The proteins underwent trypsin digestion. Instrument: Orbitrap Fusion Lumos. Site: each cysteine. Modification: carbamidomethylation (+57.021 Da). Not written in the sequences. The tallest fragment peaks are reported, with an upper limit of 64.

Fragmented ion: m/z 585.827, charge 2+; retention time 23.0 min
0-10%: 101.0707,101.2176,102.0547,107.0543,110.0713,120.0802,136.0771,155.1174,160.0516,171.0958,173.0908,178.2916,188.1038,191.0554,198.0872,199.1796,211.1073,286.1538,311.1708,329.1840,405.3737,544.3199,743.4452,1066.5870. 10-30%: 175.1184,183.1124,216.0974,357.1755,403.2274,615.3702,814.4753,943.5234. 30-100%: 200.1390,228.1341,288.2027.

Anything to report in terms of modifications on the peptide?
No, there is none to report.

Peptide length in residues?
10 residues.

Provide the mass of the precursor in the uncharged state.
Computed: 1169.639 Da. Method: (m/z − 1.00728) × 2.

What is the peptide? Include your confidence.
NLEAQLVDLR, probability 99%

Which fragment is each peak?
175.1184 -> y1, 288.2027 -> y2, 403.2274 -> y3, 615.3702 -> y5, 743.4452 -> y6, 814.4753 -> y7, 943.5234 -> y8, 228.1341 -> b2, 357.1755 -> b3, 211.1073 -> b2-NH3, 200.1390 -> a2, 329.1840 -> a3, 101.0707 -> Imm-Q, 102.0547 -> Imm-E

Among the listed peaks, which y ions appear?
y1, y2, y3, y5, y6, y7 and y8.

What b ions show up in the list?
b2 and b3.

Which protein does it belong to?
Keratin, type I cytoskeletal 19 (krt19.S, Q05AX6), residues 383 to 392; the same sequence is also encoded elsewhere (other genes: 1).

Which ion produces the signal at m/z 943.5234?
mz=943.5234; ion=y8; description=the last 8 residues (EAQLVDLR), charge 1+